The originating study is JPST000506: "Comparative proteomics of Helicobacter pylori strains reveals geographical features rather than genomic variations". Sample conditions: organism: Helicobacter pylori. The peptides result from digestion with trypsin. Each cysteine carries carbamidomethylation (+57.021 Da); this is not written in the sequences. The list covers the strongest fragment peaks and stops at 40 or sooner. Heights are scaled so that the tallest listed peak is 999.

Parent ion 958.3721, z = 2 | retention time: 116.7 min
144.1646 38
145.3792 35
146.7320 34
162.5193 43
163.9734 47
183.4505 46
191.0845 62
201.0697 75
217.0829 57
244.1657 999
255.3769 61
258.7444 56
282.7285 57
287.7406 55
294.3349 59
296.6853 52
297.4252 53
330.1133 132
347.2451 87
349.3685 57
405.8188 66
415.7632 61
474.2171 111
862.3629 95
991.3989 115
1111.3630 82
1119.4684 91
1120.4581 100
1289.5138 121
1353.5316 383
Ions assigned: y2+ +PK = 244.1657, y4+ +DD = 474.2171, y7+ +EMQ = 862.3629, y8+ +E = 991.3989, y9+ +Q = 1119.4684, y11+ +SM(ox) = 1353.5316, b2-H2O+ = 201.0697, b3-H2O+ = 330.1133, a2+ = 191.0845, internal SE = 217.0829
Candidate: MSESQSM(ox)QEEMQDDPK (90%)
Mods: oxidation on M7
Formula: C73H118N20O34S3
Calculated mass: 1914.7281 Da
Precursor error: +0.8 ppm
Cleavages seen: 6 of 15
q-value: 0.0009
Precursor neutral mass: 1914.730 Da